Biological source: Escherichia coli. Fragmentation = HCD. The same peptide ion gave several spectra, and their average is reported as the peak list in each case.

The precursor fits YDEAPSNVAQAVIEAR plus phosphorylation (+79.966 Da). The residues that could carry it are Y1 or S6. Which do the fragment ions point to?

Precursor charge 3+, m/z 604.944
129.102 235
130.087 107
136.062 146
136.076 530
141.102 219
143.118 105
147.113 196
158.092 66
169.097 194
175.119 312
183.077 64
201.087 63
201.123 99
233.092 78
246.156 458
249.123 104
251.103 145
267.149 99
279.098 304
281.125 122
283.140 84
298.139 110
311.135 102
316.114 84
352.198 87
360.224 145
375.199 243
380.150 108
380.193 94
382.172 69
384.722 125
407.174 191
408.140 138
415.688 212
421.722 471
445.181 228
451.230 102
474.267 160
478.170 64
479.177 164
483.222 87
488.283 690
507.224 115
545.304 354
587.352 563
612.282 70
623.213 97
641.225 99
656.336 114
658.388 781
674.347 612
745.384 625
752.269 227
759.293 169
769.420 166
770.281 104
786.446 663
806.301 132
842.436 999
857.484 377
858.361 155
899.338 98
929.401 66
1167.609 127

The answer is S6, corresponding to YDEAPS(+79.97)NVAQAVIEAR. Looking at b2 at 279.098, b3 at 408.140 and b4 at 479.177, the match is with S6, not with Y1.

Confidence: high
Assignments:
ion	m/z
imm(Y)	136.076
internal-AP-CO	141.102
y1-NH3	158.092
internal-AP	169.097
y1	175.119
internal-EA-H2O	183.077
internal-EA	201.087
y2	246.156
a2	251.103
b2	279.098
internal-EAP	298.139
internal-DEA	316.114
y3	375.199
y7-H2O++	384.722
b3	408.140
internal-PS(+79.97)NV	478.170
b4	479.177
y4	488.283
y5	587.352
y6	658.388
b7-H3PO4	759.293
y7-NH3	769.420
y7	786.446
y8	857.484
b8-H3PO4	858.361
b9-H3PO4	929.401